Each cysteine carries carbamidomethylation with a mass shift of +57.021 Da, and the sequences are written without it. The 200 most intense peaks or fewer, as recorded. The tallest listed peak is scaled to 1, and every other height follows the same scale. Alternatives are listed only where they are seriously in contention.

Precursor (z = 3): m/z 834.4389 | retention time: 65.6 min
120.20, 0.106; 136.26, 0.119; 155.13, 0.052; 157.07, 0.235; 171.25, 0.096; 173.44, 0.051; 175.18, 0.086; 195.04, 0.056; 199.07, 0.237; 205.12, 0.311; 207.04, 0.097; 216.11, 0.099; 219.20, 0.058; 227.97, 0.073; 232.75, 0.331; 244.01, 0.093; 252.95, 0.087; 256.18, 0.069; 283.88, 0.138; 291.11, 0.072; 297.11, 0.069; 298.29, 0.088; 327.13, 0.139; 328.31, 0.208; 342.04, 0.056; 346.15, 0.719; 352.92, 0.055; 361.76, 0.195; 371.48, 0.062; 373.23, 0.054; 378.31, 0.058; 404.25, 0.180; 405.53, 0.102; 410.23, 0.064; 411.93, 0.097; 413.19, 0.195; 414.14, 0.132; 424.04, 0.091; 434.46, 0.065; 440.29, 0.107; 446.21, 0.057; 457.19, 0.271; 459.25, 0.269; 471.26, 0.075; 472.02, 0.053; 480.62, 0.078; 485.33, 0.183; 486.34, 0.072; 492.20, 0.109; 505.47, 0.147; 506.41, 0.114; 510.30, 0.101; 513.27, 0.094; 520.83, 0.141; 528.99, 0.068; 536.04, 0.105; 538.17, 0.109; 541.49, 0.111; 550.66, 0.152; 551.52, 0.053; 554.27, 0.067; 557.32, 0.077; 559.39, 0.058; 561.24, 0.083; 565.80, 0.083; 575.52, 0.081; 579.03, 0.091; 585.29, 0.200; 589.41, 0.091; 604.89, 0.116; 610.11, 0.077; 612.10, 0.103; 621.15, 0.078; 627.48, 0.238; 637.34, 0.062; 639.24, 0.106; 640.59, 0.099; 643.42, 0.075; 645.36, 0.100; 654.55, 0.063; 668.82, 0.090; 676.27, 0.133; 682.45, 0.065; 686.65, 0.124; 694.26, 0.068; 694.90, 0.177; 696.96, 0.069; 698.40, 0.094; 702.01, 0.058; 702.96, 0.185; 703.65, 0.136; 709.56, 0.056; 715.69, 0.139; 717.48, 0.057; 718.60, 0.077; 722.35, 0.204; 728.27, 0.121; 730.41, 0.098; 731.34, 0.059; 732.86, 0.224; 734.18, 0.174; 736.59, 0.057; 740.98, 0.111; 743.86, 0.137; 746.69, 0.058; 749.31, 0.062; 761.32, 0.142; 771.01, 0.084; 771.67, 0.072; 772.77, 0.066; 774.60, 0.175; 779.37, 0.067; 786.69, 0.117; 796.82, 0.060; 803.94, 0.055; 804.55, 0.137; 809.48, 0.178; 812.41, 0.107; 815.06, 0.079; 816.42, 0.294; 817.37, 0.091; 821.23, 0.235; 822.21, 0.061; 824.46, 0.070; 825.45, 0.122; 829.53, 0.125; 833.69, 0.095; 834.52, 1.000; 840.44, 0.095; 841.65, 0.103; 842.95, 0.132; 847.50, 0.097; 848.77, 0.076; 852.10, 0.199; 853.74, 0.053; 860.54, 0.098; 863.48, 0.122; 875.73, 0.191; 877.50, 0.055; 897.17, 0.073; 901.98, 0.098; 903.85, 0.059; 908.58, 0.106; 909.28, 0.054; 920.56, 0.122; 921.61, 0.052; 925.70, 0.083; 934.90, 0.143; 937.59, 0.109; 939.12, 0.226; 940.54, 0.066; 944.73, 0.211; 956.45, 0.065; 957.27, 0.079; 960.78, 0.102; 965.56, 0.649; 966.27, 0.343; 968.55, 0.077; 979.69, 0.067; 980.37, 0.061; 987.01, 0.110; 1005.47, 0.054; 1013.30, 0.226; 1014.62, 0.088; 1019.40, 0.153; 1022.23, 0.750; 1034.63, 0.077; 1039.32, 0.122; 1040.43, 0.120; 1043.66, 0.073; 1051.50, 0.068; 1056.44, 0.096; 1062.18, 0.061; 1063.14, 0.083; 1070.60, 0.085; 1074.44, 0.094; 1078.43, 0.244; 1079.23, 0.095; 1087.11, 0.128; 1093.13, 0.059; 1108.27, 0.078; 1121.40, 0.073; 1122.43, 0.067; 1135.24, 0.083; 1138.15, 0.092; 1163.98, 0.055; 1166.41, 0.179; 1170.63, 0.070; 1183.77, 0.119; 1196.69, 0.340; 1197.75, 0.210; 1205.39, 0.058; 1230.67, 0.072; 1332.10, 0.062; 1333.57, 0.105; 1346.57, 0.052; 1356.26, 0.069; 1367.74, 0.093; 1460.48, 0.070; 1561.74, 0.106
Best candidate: TMIILGGNPAEAHPISMQHVLSGK (prob. 90%)
Molecular formula: C109H181N31O32S2
Theoretical neutral mass: 2500.2930 Da
Observed mass: 2500.295 Da
Peak annotations: a2 = 205.12 | y3 = 291.11 | b3 = 346.15 | y4 = 404.25 | b4 = 459.25 | b14(2+) = 702.01 | y13(2+) = 702.96 | y17(2+) = 908.58 | y19(2+) = 965.56 | b10 = 968.55 | y20(2+) = 1022.23 | y21(2+) = 1078.43 | y22(2+) = 1135.24 | y11 = 1196.69 | y11 M+1 = 1197.75 | y12 = 1333.57

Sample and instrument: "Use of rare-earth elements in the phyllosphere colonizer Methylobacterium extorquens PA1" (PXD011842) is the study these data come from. The sample was taken from Methylorubrum extorquens PA1. The protease used was trypsin. The instrument in this experiment was Orbitrap Fusion; ions were fragmented by HCD. Low-resolution MS/MS; allow 0.5 m/z on fragment masses.